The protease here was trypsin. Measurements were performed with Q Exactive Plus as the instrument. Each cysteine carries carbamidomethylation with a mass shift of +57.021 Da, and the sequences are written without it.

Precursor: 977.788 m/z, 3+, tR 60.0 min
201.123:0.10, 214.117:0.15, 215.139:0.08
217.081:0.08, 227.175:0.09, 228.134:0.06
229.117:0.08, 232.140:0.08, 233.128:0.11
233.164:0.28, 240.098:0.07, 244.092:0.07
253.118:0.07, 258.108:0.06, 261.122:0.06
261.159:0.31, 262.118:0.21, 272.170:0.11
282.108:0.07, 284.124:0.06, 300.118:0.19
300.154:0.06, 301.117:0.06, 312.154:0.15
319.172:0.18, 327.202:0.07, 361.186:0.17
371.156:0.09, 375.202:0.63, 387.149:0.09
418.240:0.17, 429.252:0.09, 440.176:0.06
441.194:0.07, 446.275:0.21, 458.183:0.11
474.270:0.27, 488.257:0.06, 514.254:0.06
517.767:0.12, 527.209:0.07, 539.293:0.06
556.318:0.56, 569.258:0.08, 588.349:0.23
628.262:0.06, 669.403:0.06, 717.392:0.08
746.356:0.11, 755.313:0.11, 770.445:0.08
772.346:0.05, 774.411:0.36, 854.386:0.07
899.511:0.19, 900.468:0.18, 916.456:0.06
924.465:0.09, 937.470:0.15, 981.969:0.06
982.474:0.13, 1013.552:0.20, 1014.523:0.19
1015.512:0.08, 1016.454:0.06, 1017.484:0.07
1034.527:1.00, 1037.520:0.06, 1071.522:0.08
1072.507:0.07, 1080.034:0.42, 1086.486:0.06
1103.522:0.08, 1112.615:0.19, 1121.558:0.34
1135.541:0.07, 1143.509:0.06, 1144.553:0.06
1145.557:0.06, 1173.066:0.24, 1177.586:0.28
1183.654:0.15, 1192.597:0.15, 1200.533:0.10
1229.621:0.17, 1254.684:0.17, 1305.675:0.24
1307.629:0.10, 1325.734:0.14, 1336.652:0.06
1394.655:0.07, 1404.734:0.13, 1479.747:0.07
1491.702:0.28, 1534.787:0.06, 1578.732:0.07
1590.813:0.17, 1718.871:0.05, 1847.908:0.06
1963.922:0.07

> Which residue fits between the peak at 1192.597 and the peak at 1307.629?
The observed gap, 115.032, agrees with the residue mass of aspartate (D), 115.027.

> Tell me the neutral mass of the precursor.
Computed: 2930.342 Da. Method: (m/z − 1.00728) × 3.

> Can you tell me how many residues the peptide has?
Residue count: 29.

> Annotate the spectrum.
- 232.14: y2
- 244.09: internal GEG
- 282.11: internal PSD-H2O
- 300.12: internal PSD
- 300.15: internal EGI
- 319.17: y3
- 371.16: internal PSDA
- 387.15: internal SPSD
- 418.24: y4
- 517.77: y10²⁺
- 588.35: y6
- 717.39: y7
- 746.36: y15²⁺
- 774.41: y8
- 937.47: y9
- 1034.53: y10
- 1121.56: y11
- 1192.60: y12
- 1307.63: y13
- 1394.66: y14
- 1491.70: y15
- 1578.73: y16

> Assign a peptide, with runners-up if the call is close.
1. GNSDFSETTIISTSPSDASPYGEGIVSGR [confident, 99%]